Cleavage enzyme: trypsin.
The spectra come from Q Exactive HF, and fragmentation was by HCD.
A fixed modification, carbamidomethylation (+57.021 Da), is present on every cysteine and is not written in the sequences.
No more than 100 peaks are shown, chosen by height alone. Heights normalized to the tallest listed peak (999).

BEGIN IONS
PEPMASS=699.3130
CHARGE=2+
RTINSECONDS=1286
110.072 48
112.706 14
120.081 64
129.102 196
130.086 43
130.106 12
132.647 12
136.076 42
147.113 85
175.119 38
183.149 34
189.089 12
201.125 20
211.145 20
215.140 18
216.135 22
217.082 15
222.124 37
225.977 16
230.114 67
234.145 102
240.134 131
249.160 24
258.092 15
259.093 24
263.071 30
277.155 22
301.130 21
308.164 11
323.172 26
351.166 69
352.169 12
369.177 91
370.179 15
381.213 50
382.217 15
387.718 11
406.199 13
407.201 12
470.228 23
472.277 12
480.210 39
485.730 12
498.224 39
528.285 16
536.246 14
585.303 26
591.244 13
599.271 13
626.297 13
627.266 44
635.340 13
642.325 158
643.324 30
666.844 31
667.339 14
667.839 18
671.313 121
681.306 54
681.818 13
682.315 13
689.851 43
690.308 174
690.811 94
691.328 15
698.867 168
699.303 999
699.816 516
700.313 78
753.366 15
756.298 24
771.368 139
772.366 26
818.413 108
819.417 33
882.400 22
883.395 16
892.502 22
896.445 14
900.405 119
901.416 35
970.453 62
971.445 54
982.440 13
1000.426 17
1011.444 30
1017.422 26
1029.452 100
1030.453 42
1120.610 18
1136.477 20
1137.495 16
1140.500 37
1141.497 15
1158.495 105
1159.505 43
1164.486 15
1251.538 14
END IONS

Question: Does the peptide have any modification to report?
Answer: Yes, specifically cyclisation to pyroglutamate on the N-terminus.

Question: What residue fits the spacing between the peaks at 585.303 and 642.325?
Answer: The observed gap, 57.022, agrees with the residue mass of glycine (G), 57.021.

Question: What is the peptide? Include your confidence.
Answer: {"[Gln->pyro-Glu]-QKEEEEGGFFSK": "99%"}

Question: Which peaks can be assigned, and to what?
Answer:
| m/z | ion |
|---|---|
| 120.081 | F immonium |
| 129.102 | y1-H2O |
| 130.086 | y1-NH3 |
| 130.106 | y1-H2O isotope |
| 147.113 | y1 |
| 216.135 | y2-H2O |
| 222.124 | b2-H2O |
| 234.145 | y2 |
| 240.134 | b2 |
| 259.093 | internal-EE |
| 351.166 | b3-H2O |
| 352.169 | internal-GFF |
| 369.177 | b3 |
| 370.179 | b3 isotope |
| 381.213 | y3 |
| 382.217 | y3 isotope |
| 470.228 | a4 |
| 480.210 | b4-H2O |
| 498.224 | b4 |
| 528.285 | y4 |
| 585.303 | y5 |
| 599.271 | a5 |
| 627.266 | b5 |
| 642.325 | y6 |
| 643.324 | y6 isotope |
| 690.308 | precursor-H2O++ |
| 690.811 | precursor-H2O++ isotope |
| 753.366 | y7-H2O |
| 756.298 | b6 |
| 771.368 | y7 |
| 772.366 | y7 isotope |
| 882.400 | y8-H2O |
| 900.405 | y8 |
| 901.416 | y8 isotope |
| 1011.444 | y9-H2O |
| 1017.422 | b9 |
| 1029.452 | y9 |
| 1030.453 | y9 isotope |
| 1158.495 | y10 |
| 1159.505 | y10 isotope |
| 1164.486 | b10 |

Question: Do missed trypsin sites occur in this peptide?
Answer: Number missed: 1, directly after K2.

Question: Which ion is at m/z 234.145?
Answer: m/z 234.145 is due to y2, that is, the last 2 residues (SK), charge 1+.

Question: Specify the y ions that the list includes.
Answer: y1, y2, y3, y4, y5, y6, y7, y8, y9 and y10.